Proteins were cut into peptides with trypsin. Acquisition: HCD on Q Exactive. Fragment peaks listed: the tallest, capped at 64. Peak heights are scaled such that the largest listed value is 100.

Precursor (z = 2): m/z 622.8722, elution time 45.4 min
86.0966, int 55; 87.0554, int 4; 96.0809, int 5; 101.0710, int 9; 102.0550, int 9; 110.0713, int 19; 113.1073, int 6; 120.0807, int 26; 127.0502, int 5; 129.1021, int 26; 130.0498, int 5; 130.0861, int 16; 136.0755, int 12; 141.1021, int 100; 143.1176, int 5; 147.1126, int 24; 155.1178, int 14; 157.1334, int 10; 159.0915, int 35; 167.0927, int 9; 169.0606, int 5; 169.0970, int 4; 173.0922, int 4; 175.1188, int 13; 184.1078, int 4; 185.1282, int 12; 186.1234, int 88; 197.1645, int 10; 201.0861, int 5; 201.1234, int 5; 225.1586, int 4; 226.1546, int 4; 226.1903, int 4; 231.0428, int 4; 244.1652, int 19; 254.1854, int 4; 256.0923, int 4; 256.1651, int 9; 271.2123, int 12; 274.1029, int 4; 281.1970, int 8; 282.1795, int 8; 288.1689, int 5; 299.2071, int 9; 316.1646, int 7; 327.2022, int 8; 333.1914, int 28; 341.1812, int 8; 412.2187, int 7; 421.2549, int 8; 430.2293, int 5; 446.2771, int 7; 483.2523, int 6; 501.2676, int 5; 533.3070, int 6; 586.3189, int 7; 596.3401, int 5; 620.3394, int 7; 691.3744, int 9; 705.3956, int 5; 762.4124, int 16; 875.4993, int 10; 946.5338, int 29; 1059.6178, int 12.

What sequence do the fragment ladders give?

Charge 2+ and m/z 622.8722 put the neutral mass of the precursor at 1243.730 Da.

y series (read from the C-terminus; start 19.018, water plus a proton):
y1 147.1126: +128.0948 = K
y2 333.1914: +186.0788 = W
y3 446.2771: +113.0857 = L/I
y4 533.3070: +87.0299 = S
y5 620.3394: +87.0324 = S
y6 691.3744: +71.0350 = A
y7 762.4124: +71.0380 = A
y8 875.4993: +113.0869 = L/I
y9 946.5338: +71.0345 = A
y10 1059.6178: +113.0840 = L/I
Step from the final y ion to the whole peptide (MH+): 185.12 = K with the terminal +57.02

Beginning at a proton (1.007), read the b ions from the N-terminus:
b1 186.1234: +185.1161 = K with the terminal +57.02
b2 299.2071: +113.0837 = L/I

The peptide comes out as [+57.0215]-KLAIAASSLWK, calculated mass 1243.729 Da. These steps cannot tell L from I.

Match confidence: fairly high
Peak identities: 186.1234 = b1, 86.0966 = Imm-L/I, 159.0915 = Imm-W, 946.5338 = y9, 333.1914 = y2, 129.1021 = y1-18, 147.1126 = y1, 130.0861 = y1-17, 762.4124 = y7, 1059.6178 = y10, 185.1282 = int LA, 271.2123 = a2, 157.1334 = int LA-28, 875.4993 = y8, 256.1651 = int AIA, 691.3744 = y6, 299.2071 = b2, 281.1970 = b2-18, 327.2022 = int AIAA, 282.1795 = b2-17, 620.3394 = y5, 316.1646 = y2-17, 446.2771 = y3, 533.3070 = y4, 201.1234 = int SL